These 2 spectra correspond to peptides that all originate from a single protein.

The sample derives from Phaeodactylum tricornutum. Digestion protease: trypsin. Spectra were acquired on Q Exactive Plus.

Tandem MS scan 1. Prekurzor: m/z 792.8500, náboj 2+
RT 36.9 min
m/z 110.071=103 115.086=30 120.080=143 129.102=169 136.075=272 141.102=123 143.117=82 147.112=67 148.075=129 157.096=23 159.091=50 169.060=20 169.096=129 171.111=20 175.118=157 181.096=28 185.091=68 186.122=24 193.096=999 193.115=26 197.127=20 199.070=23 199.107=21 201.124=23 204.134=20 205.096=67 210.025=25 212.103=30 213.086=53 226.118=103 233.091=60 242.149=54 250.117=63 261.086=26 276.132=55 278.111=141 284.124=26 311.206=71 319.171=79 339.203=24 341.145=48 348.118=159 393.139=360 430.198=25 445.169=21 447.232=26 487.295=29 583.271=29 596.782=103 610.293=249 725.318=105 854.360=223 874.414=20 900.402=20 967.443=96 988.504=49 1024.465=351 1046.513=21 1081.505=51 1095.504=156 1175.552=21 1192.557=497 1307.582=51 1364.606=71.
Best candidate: [Carbamidomethyl]-YGDPAGLEDYQGSR [85%]; or something else [15%]
Fragment matches: 193.096: a1, 1192.557: y11, 393.139: b3, 1024.465: y9, 136.075: imm Y, 610.293: y5, 854.360: y7, 175.118: y1, 1095.504: y10, 278.111: b2, 169.096: int(PA), 141.102: int(PA-28), 725.318: y6, 226.118: int(PAG), 596.782: y11(2+), 967.443: y8, 143.117: int(GL-28), 319.171: y3, 1364.606: y13, 185.091: int(DP-28), 250.117: a2, 242.149: int(AGL), 213.086: int(DP), 1307.582: y12, 341.145: int(GDPA), 583.271: int(PAGLED), 284.124: int(DPA), 447.232: y4, 430.198: y4-17, 339.203: int(PAGL), 171.111: int(GL)

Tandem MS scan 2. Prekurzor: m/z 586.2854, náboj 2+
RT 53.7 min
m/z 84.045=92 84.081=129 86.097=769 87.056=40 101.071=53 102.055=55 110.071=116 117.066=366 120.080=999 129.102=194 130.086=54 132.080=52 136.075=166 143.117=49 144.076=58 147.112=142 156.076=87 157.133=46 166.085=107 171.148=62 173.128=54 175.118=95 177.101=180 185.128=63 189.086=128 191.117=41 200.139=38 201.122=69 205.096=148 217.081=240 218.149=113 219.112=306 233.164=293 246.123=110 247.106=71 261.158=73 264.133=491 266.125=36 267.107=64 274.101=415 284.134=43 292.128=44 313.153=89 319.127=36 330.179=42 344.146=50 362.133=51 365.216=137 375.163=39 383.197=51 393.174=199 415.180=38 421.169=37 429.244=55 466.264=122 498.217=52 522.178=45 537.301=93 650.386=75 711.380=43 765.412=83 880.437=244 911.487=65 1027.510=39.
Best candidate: [Carbamidomethyl]-SFDDLATFAK [85%]; or something else [15%]
Fragment matches: 120.080: imm F, 86.097: imm L/I, 264.133: a2, 117.066: a1, 219.112: int(FA), 880.437: y8, 129.102: y1-18, 147.112: y1, 365.216: y3, 84.081: imm K-17, 466.264: y4, 218.149: y2, 537.301: y5, 765.412: y7, 650.386: y6, 201.122: y2-17, 185.128: int(LA), 130.086: y1-17, 344.146: int(DDL), 157.133: int(LA-28), 522.178: b4, 292.128: b2, 191.117: int(FA-28), 1027.510: y9, 415.180: int(DDLA), 200.139: y2-18

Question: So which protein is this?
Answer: Thioredoxin domain-containing protein (PTTT1_LOCUS926, A0A8J9T430).

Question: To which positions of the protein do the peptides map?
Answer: YGDPAGLEDYQGSR (52-65), SFDDLATFAK (66-75).

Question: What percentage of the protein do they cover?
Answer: Sequence coverage is 14% (24 of 175 residues).